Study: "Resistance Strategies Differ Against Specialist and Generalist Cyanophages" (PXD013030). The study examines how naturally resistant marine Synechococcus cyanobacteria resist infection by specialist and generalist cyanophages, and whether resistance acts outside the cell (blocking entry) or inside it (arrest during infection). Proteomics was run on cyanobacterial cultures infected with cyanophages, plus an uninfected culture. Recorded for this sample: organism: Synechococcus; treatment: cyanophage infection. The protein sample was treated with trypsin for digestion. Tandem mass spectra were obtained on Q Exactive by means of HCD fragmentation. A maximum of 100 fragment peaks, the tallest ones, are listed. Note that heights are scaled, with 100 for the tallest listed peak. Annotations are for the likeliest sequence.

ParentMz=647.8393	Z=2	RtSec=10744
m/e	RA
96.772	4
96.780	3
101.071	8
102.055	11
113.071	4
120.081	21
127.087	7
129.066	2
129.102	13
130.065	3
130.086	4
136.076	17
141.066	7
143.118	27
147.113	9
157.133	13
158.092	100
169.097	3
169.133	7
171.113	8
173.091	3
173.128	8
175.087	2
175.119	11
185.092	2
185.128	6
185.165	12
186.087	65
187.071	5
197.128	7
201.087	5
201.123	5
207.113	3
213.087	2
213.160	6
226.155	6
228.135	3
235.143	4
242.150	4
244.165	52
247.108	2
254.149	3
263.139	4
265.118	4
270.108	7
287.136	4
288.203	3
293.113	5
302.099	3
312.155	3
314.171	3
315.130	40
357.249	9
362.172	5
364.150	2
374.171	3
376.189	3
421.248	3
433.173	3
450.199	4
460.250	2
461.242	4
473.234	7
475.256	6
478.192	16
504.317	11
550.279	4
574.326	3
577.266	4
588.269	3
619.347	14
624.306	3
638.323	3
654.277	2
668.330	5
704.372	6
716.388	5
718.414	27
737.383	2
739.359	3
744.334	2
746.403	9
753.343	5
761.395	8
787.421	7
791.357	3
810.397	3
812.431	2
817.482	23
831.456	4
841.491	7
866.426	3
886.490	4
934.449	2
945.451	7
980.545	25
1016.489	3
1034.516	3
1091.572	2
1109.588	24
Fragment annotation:
147.113	y1 +K
244.165	y2 +P
357.249	y3 +L
504.317	y4 +F
619.347	y5 +D
718.414	y6 +V
817.482	y7 +V
980.545	y8 +Y
1109.588	y9 +E
186.087	b2 +(+57.02)-GA
315.130	b3 +E
478.192	b4 +Y
577.266	b5 +V
791.357	b7 +VD
129.102	y1-H2O
130.086	y1-NH3
226.155	y2-H2O
1091.572	y9-H2O
158.092	a2
287.136	a3
450.199	a4
173.091	int AE-CO
201.087	int AE
235.143	int YV-CO
263.139	int YV
265.118	int EY-CO
293.113	int EY
314.171	int VVD
362.172	int VDF
364.150	int AEY
376.189	int DFL
461.242	int VVDF
475.256	int VDFL
102.055	immonium E
120.081	immonium F
136.076	immonium Y
Candidates, best first: {"(+57.02)-GAEYVVDFLPK": 0.70, "anything else": 0.30}
Observed mass: 1293.664 Da